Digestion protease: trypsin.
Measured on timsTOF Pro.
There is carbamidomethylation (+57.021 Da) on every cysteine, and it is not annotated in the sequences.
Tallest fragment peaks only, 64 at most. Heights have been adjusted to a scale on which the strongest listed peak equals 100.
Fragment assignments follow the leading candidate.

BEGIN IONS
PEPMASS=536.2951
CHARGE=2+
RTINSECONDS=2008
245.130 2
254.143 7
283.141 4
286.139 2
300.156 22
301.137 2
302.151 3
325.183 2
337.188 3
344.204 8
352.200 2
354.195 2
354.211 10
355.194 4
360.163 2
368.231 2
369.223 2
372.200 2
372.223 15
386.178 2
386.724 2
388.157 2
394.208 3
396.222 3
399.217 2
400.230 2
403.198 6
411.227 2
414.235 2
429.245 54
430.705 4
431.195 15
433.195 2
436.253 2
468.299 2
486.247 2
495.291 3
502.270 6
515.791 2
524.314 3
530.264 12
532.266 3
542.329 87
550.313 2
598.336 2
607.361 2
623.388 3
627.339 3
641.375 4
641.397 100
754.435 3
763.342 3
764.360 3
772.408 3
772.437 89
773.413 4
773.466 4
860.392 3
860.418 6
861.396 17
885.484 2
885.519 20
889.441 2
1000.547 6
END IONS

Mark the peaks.
y4	372.223
y5	429.245
y6	542.329
y7	641.397
y8	772.437
y8^2	386.724
y9	885.519
y10	1000.547
b3	300.156
b4	431.195
b5	530.264
y4-H2O	354.211
y4-NH3	355.194
a4	403.198
a5	502.270
internal IM	245.130
internal GPGA	283.141

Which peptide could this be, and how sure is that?
ADIMVLGPGAK - 99%